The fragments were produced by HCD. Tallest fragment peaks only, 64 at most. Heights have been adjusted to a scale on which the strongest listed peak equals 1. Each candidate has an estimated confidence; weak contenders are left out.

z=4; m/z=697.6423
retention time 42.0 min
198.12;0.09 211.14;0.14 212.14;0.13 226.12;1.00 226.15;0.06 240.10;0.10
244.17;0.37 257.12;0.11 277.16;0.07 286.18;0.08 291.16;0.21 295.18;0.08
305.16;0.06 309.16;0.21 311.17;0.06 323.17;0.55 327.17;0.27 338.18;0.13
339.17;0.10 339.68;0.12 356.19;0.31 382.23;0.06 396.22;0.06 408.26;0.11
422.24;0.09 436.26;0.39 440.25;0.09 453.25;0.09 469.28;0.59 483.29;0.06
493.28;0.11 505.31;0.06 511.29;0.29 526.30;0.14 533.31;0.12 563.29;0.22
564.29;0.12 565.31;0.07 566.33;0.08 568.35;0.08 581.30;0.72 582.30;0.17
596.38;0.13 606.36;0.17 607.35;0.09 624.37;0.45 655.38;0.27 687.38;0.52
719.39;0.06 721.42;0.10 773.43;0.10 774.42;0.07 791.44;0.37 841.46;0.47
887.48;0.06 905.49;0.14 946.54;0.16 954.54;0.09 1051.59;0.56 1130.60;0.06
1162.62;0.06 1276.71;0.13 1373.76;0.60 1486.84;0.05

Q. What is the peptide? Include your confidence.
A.
  QQVPQPIPQTLALPPQPLWSVPQPK | 99%

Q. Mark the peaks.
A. [(198.12, "int(PQ-CO)"), (211.14, "int(PI)"), (226.12, "int(PQ)"), (226.15, "y2-H2O"), (240.10, "b2-NH3"), (244.17, "y2"), (257.12, "b2"), (286.18, "int(TLA)"), (309.16, "int(PQT-H2O)"), (323.17, "int(PQP)"), (327.17, "int(PQT)"), (338.18, "b3-H2O"), (339.17, "b3-NH3"), (356.19, "b3"), (422.24, "int(VPQP)"), (436.26, "int(PQPI)"), (440.25, "int(IPQT)"), (453.25, "b4"), (469.28, "y4"), (511.29, "int(PQTLA)"), (526.30, "y9 2+"), (533.31, "int(PQPIP)"), (563.29, "b5-H2O"), (568.35, "y5"), (581.30, "b5"), (624.37, "int(PQTLAL)"), (655.38, "y6"), (687.38, "y12 2+"), (719.39, "int(PPQPLW)"), (773.43, "b7-H2O"), (791.44, "b7"), (841.46, "y7"), (954.54, "y8"), (1051.59, "y9"), (1162.62, "y10-NH3"), (1276.71, "y11"), (1373.76, "y12"), (1486.84, "y13")]

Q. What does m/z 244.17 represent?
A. Ion: y2. m/z: 244.17. Corresponds to the last 2 residues (PK), charge 1+.

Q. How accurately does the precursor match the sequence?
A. The calculated m/z comes out at 697.6444, for an error of -2.9 ppm.

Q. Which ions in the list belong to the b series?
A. b2, b3, b4, b5 and b7.

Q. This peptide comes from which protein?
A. Beta-casein (CSN2, P05814), residues 151 to 175.